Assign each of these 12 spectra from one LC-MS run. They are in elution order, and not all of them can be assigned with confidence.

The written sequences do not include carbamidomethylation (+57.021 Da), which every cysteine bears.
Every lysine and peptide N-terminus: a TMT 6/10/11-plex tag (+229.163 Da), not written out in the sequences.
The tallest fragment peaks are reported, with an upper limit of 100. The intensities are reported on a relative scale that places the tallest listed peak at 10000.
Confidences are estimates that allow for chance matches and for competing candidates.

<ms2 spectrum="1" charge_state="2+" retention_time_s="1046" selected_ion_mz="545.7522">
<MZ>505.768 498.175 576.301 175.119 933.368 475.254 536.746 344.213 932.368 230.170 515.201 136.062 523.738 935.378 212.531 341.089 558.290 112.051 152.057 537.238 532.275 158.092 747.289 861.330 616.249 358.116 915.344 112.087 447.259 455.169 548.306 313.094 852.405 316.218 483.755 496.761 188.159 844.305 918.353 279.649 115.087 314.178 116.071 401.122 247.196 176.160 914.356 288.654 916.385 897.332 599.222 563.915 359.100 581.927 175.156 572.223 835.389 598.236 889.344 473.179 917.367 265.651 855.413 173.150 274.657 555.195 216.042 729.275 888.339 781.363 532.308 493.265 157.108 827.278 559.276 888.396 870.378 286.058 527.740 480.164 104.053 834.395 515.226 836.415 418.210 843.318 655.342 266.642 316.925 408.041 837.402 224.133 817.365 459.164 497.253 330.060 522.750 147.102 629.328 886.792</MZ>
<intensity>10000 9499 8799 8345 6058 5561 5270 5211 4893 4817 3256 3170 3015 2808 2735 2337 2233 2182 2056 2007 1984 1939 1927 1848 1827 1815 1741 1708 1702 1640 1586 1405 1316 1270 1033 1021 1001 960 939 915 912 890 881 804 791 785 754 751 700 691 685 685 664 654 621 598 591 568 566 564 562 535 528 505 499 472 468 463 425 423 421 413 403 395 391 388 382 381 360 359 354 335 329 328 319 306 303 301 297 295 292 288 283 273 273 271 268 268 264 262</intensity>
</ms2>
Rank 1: no reliable match

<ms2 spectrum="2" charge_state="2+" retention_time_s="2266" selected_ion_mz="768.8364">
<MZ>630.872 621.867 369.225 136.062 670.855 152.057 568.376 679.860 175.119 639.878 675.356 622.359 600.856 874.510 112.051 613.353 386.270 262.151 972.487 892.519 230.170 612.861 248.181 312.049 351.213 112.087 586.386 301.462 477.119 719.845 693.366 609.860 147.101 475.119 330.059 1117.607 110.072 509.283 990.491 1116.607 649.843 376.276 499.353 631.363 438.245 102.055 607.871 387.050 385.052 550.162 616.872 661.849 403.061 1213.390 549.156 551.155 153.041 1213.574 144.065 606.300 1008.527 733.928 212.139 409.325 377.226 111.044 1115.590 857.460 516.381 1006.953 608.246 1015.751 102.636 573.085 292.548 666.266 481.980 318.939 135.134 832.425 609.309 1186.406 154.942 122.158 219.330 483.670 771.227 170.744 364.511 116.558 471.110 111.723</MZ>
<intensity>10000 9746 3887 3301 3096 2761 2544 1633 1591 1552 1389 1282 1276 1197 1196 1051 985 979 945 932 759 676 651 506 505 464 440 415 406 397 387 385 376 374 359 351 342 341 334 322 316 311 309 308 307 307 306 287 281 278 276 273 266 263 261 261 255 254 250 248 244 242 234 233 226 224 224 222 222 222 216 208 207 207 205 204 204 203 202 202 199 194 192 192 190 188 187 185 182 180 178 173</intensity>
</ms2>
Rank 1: no confident match

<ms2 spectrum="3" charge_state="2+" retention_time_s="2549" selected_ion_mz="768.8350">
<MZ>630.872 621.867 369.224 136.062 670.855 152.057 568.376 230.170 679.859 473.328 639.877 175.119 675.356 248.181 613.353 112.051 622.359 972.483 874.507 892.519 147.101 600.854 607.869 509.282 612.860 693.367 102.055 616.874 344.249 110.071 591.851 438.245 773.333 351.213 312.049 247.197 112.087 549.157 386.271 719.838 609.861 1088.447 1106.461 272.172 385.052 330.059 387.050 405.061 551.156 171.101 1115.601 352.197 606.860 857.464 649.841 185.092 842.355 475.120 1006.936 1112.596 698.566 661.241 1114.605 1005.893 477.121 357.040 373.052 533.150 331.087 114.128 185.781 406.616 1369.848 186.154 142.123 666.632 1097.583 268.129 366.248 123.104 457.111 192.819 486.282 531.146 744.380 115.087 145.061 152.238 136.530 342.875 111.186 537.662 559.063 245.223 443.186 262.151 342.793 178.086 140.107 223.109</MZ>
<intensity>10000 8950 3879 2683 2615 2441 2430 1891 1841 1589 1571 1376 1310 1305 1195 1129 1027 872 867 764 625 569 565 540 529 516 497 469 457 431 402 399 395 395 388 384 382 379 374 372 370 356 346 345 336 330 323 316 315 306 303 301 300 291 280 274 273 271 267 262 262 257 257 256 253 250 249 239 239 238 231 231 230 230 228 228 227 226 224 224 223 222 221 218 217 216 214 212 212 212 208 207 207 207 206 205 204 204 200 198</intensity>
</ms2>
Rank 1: unidentified

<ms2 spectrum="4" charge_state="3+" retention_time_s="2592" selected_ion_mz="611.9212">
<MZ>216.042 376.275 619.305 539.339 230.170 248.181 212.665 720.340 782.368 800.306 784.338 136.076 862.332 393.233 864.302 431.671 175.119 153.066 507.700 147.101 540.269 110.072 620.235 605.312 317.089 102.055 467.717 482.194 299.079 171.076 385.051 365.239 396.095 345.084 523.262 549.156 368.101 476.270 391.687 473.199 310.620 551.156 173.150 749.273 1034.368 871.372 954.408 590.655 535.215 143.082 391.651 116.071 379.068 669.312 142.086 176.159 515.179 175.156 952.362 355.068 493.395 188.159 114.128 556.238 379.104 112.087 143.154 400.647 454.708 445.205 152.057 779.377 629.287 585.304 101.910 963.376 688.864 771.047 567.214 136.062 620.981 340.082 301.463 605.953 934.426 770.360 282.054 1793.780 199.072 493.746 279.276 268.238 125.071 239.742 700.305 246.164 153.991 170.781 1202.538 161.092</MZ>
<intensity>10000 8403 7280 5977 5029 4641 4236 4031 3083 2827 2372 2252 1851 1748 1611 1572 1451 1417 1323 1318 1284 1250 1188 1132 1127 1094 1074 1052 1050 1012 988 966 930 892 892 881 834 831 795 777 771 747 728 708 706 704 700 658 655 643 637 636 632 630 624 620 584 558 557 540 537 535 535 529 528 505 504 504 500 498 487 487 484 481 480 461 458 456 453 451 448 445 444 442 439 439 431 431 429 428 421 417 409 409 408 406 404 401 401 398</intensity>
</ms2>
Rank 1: YM[Oxidation]EDSTY[Phospho]Y[Phospho]K
Assignment confidence: 95%
Also possible: -
Chemical formula: C70[13C]8H116N12[15N]2O30P2S; Taxon: Homo sapiens
Ions assigned: imm Y(ph) = 216.042 | y(1) = 376.275 | y(2) = 619.305 | cleaved tag = 230.170 | b(4)-CH4SO = 720.340 | b(4) = 784.338 | imm Y = 136.076 | y(3) = 862.332 | b(1) = 393.233 | y(3)(2+) = 431.671 | b(2) = 540.269 | b(3)-CH4SO = 605.312 | imm E = 102.055 | y(4)(2+) = 482.194 | a(1) = 365.239 | b(2)-CH4SO = 476.270 | b(5) = 871.372 | b(6)-H2O = 954.408 | b(3) = 669.312 | y(4) = 963.376

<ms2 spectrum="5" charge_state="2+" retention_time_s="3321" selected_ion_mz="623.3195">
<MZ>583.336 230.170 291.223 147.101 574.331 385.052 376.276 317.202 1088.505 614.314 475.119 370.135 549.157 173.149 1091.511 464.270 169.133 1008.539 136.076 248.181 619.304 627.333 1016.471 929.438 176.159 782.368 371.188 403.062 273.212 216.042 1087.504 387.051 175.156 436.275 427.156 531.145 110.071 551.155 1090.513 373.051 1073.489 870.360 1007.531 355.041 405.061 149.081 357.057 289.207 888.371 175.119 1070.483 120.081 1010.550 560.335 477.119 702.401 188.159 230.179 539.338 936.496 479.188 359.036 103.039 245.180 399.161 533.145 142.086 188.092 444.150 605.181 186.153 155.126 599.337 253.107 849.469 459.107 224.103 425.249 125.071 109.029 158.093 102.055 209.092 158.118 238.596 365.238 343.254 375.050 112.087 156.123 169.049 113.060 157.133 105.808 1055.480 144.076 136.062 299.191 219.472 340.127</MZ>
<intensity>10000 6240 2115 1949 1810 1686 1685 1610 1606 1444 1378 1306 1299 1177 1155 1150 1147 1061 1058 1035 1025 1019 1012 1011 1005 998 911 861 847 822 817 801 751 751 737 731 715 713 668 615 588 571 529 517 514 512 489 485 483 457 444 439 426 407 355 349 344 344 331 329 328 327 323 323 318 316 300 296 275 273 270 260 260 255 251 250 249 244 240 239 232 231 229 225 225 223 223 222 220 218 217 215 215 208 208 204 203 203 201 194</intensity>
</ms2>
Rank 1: no confident match

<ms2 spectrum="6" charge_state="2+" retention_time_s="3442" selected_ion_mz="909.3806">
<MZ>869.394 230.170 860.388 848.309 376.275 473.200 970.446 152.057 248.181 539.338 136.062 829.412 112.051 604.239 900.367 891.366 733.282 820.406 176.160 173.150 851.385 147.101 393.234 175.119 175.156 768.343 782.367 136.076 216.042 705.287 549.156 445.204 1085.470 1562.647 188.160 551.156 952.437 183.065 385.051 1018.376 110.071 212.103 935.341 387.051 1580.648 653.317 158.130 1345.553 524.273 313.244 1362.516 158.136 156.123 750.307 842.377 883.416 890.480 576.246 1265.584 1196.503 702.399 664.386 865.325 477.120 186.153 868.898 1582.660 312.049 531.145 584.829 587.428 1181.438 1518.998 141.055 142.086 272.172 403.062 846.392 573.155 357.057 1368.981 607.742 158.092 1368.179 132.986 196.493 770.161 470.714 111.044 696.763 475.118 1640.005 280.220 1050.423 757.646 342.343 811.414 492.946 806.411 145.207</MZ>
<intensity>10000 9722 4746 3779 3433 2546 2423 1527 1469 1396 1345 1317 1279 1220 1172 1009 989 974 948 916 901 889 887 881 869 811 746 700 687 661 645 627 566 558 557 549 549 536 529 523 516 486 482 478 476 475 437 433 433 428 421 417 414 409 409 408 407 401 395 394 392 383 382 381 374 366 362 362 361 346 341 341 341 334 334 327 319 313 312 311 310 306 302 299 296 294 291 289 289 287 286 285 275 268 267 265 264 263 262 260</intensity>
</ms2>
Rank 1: Y[Phospho]MEDSTY[Phospho]YK
Assignment confidence: 95%
Also possible: -
Chemical formula: C70[13C]8H116N12[15N]2O29P2S; Taxon: Homo sapiens
Ions assigned: cleaved tag = 230.170 | precursor-H3PO4(2+) = 860.388 | b(4) = 848.309 | y(1) = 376.275 | b(1) = 473.200 | y(5) = 970.446 | y(2) = 539.338 | b(2) = 604.239 | precursor-H2O(2+) = 900.367 | b(3) = 733.282 | y(3) = 782.367 | imm Y = 136.076 | imm Y(ph) = 216.042 | a(3) = 705.287 | a(1) = 445.204 | y(6) = 1085.470 | y(5)-H2O = 952.437 | b(6)-H2O = 1018.376 | b(5) = 935.341 | y(8) = 1345.553 | y(4) = 883.416 | a(2) = 576.246 | y(7)-H2O = 1196.503

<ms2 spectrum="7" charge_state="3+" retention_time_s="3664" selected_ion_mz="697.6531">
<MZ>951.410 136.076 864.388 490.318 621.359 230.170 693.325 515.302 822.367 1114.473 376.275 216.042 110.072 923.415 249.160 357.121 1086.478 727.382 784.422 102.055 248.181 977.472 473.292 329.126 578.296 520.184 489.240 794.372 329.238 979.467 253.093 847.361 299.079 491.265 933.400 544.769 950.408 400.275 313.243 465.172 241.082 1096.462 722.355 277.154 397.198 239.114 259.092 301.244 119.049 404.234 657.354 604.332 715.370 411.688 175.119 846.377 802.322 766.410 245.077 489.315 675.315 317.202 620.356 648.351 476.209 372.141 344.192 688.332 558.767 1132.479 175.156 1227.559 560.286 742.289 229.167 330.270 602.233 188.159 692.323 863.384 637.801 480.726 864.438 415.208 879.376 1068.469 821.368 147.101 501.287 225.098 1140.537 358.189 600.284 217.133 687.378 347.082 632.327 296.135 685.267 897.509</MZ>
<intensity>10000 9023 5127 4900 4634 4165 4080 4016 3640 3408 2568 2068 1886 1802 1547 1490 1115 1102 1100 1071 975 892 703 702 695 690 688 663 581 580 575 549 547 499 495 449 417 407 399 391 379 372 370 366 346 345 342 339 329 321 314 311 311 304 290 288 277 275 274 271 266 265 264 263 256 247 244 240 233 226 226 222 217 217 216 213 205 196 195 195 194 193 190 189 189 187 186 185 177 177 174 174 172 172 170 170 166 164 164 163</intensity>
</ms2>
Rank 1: SSSSDEEYIY[Phospho]MNK
Assignment confidence: 99%
Also possible: -
Chemical formula: C81[13C]8H138N17[15N]2O34PS; Taxon: Homo sapiens
Ions assigned: b(7) = 951.410 | imm Y = 136.076 | y(4) = 864.388 | y(2) = 490.318 | y(3) = 621.359 | cleaved tag = 230.170 | b(5) = 693.325 | b(6) = 822.367 | b(8) = 1114.473 | y(1) = 376.275 | imm Y(ph) = 216.042 | a(7) = 923.415 | internal YI-CO = 249.160 | internal IY[Phospho] = 357.121 | a(8) = 1086.478 | imm E = 102.055 | y(5) = 977.472 | y(2)-NH3 = 473.292 | internal IY[Phospho]-CO = 329.126 | b(4) = 578.296 | internal YIY[Phospho] = 520.184 | y(5)(2+) = 489.240 | a(6) = 794.372 | y(4)-NH3 = 847.361 | b(3) = 491.265 | b(7)-H2O = 933.400 | internal EE-H2O = 241.082 | b(8)-H2O = 1096.462 | internal YI = 277.154 | internal EE = 259.092 | b(2) = 404.234 | y(3)-NH3 = 604.332 | y(4)-H2O = 846.377 | internal DE = 245.077 | b(5)-H2O = 675.315 | b(1) = 317.202 | b(9) = 1227.559 | b(4)-H2O = 560.286 | y(5)-NH3(2+) = 480.726 | y(6) = 1140.537

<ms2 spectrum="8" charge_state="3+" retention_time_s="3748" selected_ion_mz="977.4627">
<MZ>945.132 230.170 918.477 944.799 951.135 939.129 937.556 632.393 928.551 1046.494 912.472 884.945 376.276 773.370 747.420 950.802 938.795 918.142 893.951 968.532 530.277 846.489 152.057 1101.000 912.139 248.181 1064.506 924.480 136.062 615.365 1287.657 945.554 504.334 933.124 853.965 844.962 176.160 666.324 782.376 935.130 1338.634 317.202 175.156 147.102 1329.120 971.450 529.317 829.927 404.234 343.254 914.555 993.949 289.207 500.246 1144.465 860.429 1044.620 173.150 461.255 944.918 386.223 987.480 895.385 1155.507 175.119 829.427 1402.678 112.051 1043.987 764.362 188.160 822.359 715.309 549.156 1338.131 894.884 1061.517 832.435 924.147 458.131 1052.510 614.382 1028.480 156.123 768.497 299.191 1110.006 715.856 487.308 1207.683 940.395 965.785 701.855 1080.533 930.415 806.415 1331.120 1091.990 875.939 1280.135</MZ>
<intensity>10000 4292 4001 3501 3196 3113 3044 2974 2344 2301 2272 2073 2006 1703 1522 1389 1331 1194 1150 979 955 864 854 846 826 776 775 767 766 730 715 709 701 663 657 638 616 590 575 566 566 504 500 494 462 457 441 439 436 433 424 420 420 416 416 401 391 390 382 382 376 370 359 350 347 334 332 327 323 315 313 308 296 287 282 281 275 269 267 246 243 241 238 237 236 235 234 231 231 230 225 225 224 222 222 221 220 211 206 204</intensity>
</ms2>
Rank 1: SSGS[Phospho]GSSVADERVDY[Phospho]VVVDQQK
Assignment confidence: 55%
Also possible: SSGSGS[Phospho]SVADERVDY[Phospho]VVVDQQK (35%); SSGSGSS[Phospho]VADERVDY[Phospho]VVVDQQK (5%)
Taxon: Homo sapiens
Ions assigned under the best match: precursor-H3PO4(3+) isotope = 945.132 | cleaved tag = 230.170 | precursor-H3PO4(3+) = 944.799 | y(3) = 632.393 | b(10)-H3PO4 = 1046.494 | y(12)-H2O(2+) = 884.945 | y(1) = 376.276 | b(14)-H3PO4(2+) = 773.370 | y(4) = 747.420 | y(12)(2+) = 893.951 | b(4)-H3PO4 = 530.277 | y(5) = 846.489 | b(19)-H3PO4(2+) = 1101.000 | y(3)-NH3 = 615.365 | y(8) = 1287.657 | y(6) = 945.554 | y(2) = 504.334 | b(12)-H3PO4(2+) = 666.324 | b(1) = 317.202 | precursor-H2O(3+) = 971.450 | y(11)(2+) isotope = 829.927 | b(2) = 404.234 | b(17)-H3PO4(2+) = 993.949 | a(1) = 289.207 | internal DERV = 500.246 | b(10) = 1144.465 | b(8)-H3PO4 = 860.429 | y(7) = 1044.620 | b(3) = 461.255 | b(2)-H2O = 386.223 | b(15)-H3PO4(2+) isotope = 895.385 | y(11)(2+) = 829.427 | y(9) = 1402.678 | b(14)(2+) = 822.359 | b(12)(2+) = 715.309 | b(15)-H3PO4(2+) = 894.884 | internal VDY[Phospho] = 458.131 | y(3)-H2O = 614.382 | b(13)-H3PO4(2+) = 715.856 | y(2)-NH3 = 487.308 | b(8)-H2O = 940.395

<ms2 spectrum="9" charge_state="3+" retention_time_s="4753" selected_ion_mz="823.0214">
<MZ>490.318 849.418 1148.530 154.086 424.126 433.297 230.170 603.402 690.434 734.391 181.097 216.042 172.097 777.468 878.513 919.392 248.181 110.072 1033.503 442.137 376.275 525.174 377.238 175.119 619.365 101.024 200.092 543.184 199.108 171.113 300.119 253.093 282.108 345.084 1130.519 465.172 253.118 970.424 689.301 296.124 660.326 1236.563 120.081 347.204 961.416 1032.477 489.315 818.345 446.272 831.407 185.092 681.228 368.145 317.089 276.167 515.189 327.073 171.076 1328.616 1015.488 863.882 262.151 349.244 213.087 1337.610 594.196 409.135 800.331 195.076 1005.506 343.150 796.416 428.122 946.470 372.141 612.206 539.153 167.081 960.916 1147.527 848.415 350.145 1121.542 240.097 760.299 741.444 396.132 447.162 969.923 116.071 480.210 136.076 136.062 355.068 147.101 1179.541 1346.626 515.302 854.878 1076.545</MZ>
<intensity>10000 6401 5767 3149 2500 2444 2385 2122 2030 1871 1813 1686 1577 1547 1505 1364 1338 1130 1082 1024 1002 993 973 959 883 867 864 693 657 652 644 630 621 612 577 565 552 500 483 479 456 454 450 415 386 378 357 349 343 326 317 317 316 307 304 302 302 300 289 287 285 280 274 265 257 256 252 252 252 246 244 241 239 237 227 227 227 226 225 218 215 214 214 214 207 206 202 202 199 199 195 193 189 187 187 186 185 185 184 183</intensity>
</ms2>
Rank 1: not identified

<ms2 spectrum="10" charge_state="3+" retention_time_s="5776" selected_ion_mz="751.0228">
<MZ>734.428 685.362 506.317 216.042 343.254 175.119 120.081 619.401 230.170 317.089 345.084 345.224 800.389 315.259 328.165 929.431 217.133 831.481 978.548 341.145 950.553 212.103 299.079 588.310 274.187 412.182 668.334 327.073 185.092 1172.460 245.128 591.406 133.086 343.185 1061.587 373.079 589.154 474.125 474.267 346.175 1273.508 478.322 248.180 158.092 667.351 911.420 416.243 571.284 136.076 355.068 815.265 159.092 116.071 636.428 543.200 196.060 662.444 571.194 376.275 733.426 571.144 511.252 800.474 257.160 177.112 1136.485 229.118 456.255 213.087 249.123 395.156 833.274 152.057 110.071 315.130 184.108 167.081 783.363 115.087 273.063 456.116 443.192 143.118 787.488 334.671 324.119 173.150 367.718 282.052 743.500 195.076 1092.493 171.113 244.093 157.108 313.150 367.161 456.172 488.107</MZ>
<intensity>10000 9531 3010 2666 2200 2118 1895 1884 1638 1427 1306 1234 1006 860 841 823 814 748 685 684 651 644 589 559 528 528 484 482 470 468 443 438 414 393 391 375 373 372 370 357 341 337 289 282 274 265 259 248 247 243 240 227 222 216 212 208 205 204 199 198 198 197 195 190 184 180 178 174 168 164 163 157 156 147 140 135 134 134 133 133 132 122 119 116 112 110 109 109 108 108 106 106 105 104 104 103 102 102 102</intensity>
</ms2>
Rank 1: IYIDPFTY[Phospho]EDPNEAVR
Assignment confidence: 95%
Also possible: IYIDPFT[Phospho]YEDPNEAVR (5%)
Chemical formula: C97[13C]4H149N21[15N]O34P
Ions assigned under the best match: b(4) = 734.428 | y(6) = 685.362 | b(2) = 506.317 | imm Y(ph) = 216.042 | b(1) = 343.254 | y(1) = 175.119 | imm F = 120.081 | b(3) = 619.401 | cleaved tag = 230.170 | internal TY[Phospho]-CO = 317.089 | internal TY[Phospho] = 345.084 | y(3) = 345.224 | y(7) = 800.389 | a(1) = 315.259 | internal PFT-H2O = 328.165 | y(8) = 929.431 | internal PF-CO = 217.133 | b(5) = 831.481 | b(6) = 978.548 | internal PNE = 341.145 | a(6) = 950.553 | internal PN = 212.103 | y(5) = 588.310 | y(2) = 274.187 | internal PNEA = 412.182 | y(6)-NH3 = 668.334 | internal TY[Phospho]-H2O = 327.073 | internal DP-CO = 185.092 | y(9) = 1172.460 | internal PF = 245.128 | a(3) = 591.406 | y(6)(2+) = 343.185 | b(7)-H2O = 1061.587 | internal Y[Phospho]E = 373.079 | internal TY[Phospho]ED = 589.154 | internal TY[Phospho]E = 474.125 | y(4) = 474.267 | internal PFT = 346.175 | y(10) = 1273.508 | a(2) = 478.322 | y(1)-NH3 = 158.092 | y(6)-H2O = 667.351 | y(8)-H2O = 911.420 | y(5)-NH3 = 571.284 | imm Y = 136.076 | internal Y[Phospho]E-H2O = 355.068 | internal PNEAV = 511.252 | y(2)-NH3 = 257.160 | internal ID = 229.118 | y(4)-H2O = 456.255 | internal DP = 213.087 | internal FT = 249.123 | internal PFTY[Phospho]ED = 833.274 | internal NEA = 315.130 | internal PN-CO = 184.108 | y(7)-NH3 = 783.363 | internal TY[Phospho]E-H2O = 456.116 | internal AV-CO = 143.118 | y(6)-NH3(2+) = 334.671 | internal AV = 171.113 | internal NE = 244.093 | y(1)-H2O = 157.108 | internal EDPN = 456.172 | internal Y[Phospho]ED = 488.107

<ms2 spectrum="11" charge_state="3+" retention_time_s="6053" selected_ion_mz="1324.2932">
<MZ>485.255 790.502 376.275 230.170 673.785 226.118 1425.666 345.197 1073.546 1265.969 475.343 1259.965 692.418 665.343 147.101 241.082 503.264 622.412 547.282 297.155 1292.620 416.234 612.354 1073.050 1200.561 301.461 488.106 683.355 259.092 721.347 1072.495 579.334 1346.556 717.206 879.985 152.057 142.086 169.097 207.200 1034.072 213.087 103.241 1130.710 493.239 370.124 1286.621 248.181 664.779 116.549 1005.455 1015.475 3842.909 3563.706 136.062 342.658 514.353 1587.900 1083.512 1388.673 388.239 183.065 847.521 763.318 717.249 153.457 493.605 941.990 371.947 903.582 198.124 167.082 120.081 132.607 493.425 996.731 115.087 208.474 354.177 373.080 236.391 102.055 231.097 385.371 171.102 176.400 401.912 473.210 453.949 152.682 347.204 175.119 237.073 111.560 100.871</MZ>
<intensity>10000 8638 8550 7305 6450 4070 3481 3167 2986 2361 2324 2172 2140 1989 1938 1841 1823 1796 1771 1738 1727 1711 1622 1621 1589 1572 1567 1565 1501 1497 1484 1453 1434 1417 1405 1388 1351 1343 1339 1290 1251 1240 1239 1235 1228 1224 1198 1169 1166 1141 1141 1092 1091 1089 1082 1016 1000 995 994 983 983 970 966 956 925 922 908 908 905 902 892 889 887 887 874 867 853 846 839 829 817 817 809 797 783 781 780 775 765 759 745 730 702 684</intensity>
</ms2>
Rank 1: DASPT[Phospho]PSTDAEYPANGSGADRIY[Phospho]DLNIPAFVK
Assignment confidence: 40%
Also possible: DAS[Phospho]PTPSTDAEYPANGSGADRIY[Phospho]DLNIPAFVK (30%)
Ions assigned under the best match: b(3)-H2O = 485.255 | y(5) = 790.502 | y(1) = 376.275 | cleaved tag = 230.170 | b(1) = 345.197 | y(17)(2+) isotope = 1073.546 | y(2) = 475.343 | b(3) = 503.264 | y(3) = 622.412 | b(2) = 416.234 | y(17)(2+) = 1073.050 | b(5)-H3PO4 = 683.355 | y(8) = 1130.710 | b(9)-H3PO4 = 1083.512 | a(2) = 388.239 | b(5)-H2O = 763.318 | y(6) = 903.582 | imm F = 120.081 | imm E = 102.055

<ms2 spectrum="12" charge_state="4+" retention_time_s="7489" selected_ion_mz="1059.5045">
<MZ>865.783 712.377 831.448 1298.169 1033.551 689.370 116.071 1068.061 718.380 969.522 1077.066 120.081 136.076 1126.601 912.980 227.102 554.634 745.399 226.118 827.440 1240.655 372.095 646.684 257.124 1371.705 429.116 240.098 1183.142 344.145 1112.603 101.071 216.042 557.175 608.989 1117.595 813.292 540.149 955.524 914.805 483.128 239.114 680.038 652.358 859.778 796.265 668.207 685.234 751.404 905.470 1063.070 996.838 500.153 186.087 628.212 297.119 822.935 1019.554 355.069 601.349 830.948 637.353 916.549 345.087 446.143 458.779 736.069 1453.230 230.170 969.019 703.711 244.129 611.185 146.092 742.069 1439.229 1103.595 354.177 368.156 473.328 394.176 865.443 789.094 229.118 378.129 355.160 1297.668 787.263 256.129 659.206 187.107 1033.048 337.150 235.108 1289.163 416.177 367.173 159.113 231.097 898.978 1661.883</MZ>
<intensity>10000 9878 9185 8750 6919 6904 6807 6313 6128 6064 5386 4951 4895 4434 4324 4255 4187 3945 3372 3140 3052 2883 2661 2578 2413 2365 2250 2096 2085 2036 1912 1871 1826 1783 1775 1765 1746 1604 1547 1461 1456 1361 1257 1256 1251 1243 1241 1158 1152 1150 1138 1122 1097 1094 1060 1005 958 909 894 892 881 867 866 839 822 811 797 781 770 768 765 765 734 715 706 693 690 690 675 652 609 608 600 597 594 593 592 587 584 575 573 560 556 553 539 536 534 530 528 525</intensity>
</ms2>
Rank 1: EKAEERPTFDYLQSVLDDFYTATEGQY[Phospho]QQQP
Assignment confidence: 70%
Also possible: EKAEERPTFDYLQSVLDDFY[Phospho]TATEGQYQQQP (25%)
Taxon: Homo sapiens
Ions assigned under the best match: b(18)(3+) = 865.783 | b(10)(2+) = 831.448 | b(18)(2+) = 1298.169 | b(13)(2+) = 1033.551 | b(13)(3+) = 689.370 | y(1) = 116.071 | b(14)-H2O(2+) = 1068.061 | b(14)(3+) = 718.380 | b(12)(2+) = 969.522 | b(14)(2+) = 1077.066 | imm F = 120.081 | imm Y = 136.076 | b(15)(2+) = 1126.601 | b(11)(2+) = 912.980 | y(2)-NH3 = 227.102 | b(10)(3+) = 554.634 | y(2)-H2O = 226.118 | b(17)(3+) = 827.440 | b(17)(2+) = 1240.655 | internal QY[Phospho] = 372.095 | b(12)(3+) = 646.684 | internal QQ = 257.124 | b(19)(2+) = 1371.705 | internal GQY[Phospho] = 429.116 | b(16)(2+) = 1183.142 | internal LDD = 344.145 | imm Q = 101.071 | imm Y(ph) = 216.042 | internal GQY[Phospho]Q = 557.175 | b(11)(3+) = 608.989 | b(15)-H2O(2+) = 1117.595 | b(19)(3+) = 914.805 | b(15)(3+) = 751.404 | internal QY[Phospho]Q = 500.153 | internal GQ = 186.087 | internal QY[Phospho]QQ = 628.212 | b(10)-NH3(2+) = 822.935 | b(6)(2+) = 601.349 | b(4) = 916.549 | b(4)(2+) = 458.779 | b(20)(2+) = 1453.230 | cleaved tag = 230.170 | y(2) = 244.129 | y(3)-H2O = 354.177 | b(16)(3+) = 789.094 | internal LD = 229.118 | internal DDF = 378.129 | y(3)-NH3 = 355.160 | internal SV = 187.107 | b(18)-H2O(2+) = 1289.163 | internal TEGQ = 416.177 | internal SV-CO = 159.113 | internal TE = 231.097 | b(10) = 1661.883

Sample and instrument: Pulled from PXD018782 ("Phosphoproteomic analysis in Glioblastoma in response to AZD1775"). The biological source of the sample is Homo sapiens. Recorded for this sample: strain: patient-derived xenograft line GBM84; material: glioblastoma xenograft tumour tissue; health: glioblastoma; method: TMT6plex labelling. Enzyme used for proteolysis: trypsin. Fragmentation = HCD.